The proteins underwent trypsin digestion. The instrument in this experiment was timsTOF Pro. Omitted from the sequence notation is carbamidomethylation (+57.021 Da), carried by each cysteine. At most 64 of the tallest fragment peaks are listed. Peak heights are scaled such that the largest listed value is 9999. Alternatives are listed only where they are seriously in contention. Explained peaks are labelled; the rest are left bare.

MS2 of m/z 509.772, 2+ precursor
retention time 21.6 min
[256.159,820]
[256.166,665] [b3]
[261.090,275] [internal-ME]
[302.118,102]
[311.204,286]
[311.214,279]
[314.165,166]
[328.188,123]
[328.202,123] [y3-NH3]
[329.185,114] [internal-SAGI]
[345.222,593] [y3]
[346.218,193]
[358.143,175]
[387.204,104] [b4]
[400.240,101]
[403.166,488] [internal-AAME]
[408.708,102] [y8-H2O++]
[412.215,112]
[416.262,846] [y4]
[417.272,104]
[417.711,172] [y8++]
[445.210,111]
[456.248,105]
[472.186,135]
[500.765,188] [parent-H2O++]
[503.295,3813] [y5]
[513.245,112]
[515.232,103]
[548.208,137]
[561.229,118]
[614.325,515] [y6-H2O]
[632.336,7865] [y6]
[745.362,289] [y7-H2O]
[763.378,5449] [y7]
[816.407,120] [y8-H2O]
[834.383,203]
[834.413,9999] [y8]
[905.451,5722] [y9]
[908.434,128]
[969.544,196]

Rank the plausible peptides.
1. IAAMESAGIR [confident, 99%]